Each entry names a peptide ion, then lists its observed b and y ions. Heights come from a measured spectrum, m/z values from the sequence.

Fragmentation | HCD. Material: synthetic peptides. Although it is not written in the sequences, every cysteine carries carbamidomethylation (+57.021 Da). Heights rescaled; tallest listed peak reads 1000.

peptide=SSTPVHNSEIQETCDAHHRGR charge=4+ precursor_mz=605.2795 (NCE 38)
175.071 <240> b2; 175.119 <150> y1; 232.140 <170> y2; 263.154 <40> y4++; 331.683 <60> y5++;
336.823 <40> y8+++; 367.202 <1000> y6++; 388.242 <40> y3; 424.715 <150> y7++; 504.731 <230> y8++;
525.300 <70> y4; 555.255 <760> y9++; 609.299 <50> b6; 619.776 <750> y10++; 649.626 <410> y16+++;
683.805 <680> y11++; 715.000 <90> y18+++; 733.396 <270> y6; 740.347 <320> y12++; 748.682 <30> y19+++;
804.868 <180> y13++; 848.384 <360> y14++; 905.406 <710> y15++; 939.417 <240> b9; 973.935 <320> y16++;
1023.470 <80> y17++

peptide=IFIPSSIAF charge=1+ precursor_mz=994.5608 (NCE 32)
166.086 <30> y1; 237.123 <170> y2; 261.160 <1000> b2; 350.207 <30> y3; 374.244 <160> b3;
437.239 <30> y4; 471.297 <30> b4; 524.271 <20> y5; 621.324 <800> y6; 645.361 <190> b6;
734.408 <90> y7; 758.445 <20> b7

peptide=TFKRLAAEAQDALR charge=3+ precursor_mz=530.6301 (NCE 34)
175.119 <330> y1; 249.123 <117> b2; 267.163 <32> b4++; 288.203 <96> y2; 301.666 <43> y5++;
323.705 <32> b5++; 337.185 <32> y6++; 359.240 <553> y3; 394.742 <117> b7++; 459.264 <170> b8++;
474.267 <755> y4; 494.782 <138> b9++; 533.319 <43> b4; 558.812 <32> b10++; 602.326 <553> y5;
607.336 <149> y11++; 616.325 <43> b11++; 646.404 <32> b5; 671.383 <1000> y12++; 673.363 <532> y6;
717.441 <106> b6; 744.918 <223> y13++; 788.478 <138> b7; 802.405 <170> y7; 873.442 <106> y8;
917.520 <160> b8; 944.480 <32> y9; 988.557 <85> b9; 1057.564 <32> y10

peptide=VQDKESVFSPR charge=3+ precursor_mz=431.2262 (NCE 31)
175.119 <110> y1; 228.134 <120> b2; 253.640 <50> y4++; 272.172 <230> y2; 343.161 <30> b3;
344.169 <20> b6++; 359.204 <460> y3; 471.256 <20> b4; 475.259 <80> y8++; 506.272 <1000> y4;
532.772 <120> y9++; 559.280 <30> b10++; 596.801 <80> y10++; 600.299 <40> b5; 605.341 <130> y5;
687.331 <130> b6; 692.373 <260> y6; 786.399 <40> b7; 821.415 <180> y7; 949.510 <30> y8

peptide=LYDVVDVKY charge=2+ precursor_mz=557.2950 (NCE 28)
182.081 <100> y1; 277.155 <270> b2; 310.176 <270> y2; 392.182 <360> b3; 409.245 <200> y3;
491.250 <80> b4; 500.753 <30> y8++; 524.271 <140> y4; 590.318 <20> b5; 623.340 <270> y5;
705.345 <60> b6; 722.408 <160> y6; 804.414 <20> b7; 837.435 <1000> y7; 1000.499 <300> y8

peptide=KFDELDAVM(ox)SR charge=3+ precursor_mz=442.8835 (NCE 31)
175.119 <120> y1; 205.097 <20> y3++; 254.631 <110> y4++; 262.151 <240> y2; 276.171 <40> b2;
290.150 <20> y5++; 391.198 <110> b3; 409.186 <1000> y3; 508.255 <390> y4; 520.240 <390> b4;
579.292 <270> y5; 633.324 <180> b5; 694.319 <200> y6; 748.351 <340> b6; 819.388 <160> b7;
918.457 <20> b8

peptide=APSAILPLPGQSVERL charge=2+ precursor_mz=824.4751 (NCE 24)
169.097 <20> b2; 256.129 <60> b3; 288.203 <10> y2; 327.166 <120> b4; 440.250 <330> b5;
443.243 <10> y8++; 548.311 <50> y10++; 553.334 <490> b6; 604.854 <70> y11++; 650.387 <30> b7;
758.928 <10> b15++; 763.471 <80> b8; 788.956 <30> y15++; 885.479 <200> y8; 998.563 <20> y9;
1095.616 <1000> y10; 1208.700 <230> y11; 1321.784 <50> y12; 1479.853 <20> y14

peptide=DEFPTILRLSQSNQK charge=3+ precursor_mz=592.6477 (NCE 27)
147.113 <10> y1; 245.077 <310> b2; 392.145 <40> b3; 537.307 <30> y9++; 593.849 <30> y10++;
644.373 <90> y11++; 692.899 <1000> y12++; 766.433 <300> y13++

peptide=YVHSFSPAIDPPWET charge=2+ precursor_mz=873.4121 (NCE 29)
120.066 <10> y1; 249.108 <20> y2; 400.198 <150> b3; 435.187 <20> y3; 445.214 <10> b8++;
487.230 <90> b4; 532.240 <160> y4; 559.269 <40> b10++; 607.796 <60> b11++; 629.293 <1000> y5;
634.298 <90> b5; 656.322 <50> b12++; 721.330 <270> b6; 744.320 <70> y6; 749.362 <30> b13++;
813.883 <30> b14++; 818.383 <10> b7; 889.420 <110> b8; 1002.504 <150> b9; 1025.494 <20> y9;
1117.531 <490> b10; 1214.584 <60> b11; 1497.716 <20> b13

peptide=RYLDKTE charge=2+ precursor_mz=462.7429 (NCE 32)
148.060 <470> y1; 249.108 <540> y2; 389.216 <450> b6++; 433.256 <160> b3; 548.283 <1000> b4;
676.378 <890> b5

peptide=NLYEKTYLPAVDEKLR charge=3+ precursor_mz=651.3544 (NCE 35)
175.119 <170> y1; 228.134 <240> b2; 273.174 <30> y4++; 288.203 <60> y2; 330.687 <50> y5++;
380.222 <70> y6++; 391.198 <180> b3; 415.740 <50> y7++; 416.298 <150> y3; 464.267 <530> y8++;
520.240 <60> b4; 520.809 <30> y9++; 545.341 <360> y4; 648.335 <30> b5; 660.367 <470> y5;
716.912 <40> y12++; 749.383 <110> b6; 759.436 <390> y6; 830.473 <360> y7; 862.965 <20> y14++;
912.446 <80> b7; 927.526 <1000> y8; 1025.530 <50> b8; 1040.610 <70> y9; 1193.620 <10> b10;
1203.673 <50> y10; 1304.721 <60> y11

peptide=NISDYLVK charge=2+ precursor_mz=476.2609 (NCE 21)
147.113 <30> y1; 228.134 <260> b2; 246.181 <40> y2; 359.265 <10> y3; 419.239 <40> y7++;
522.329 <30> y4; 637.356 <40> y5; 724.388 <1000> y6; 837.472 <20> y7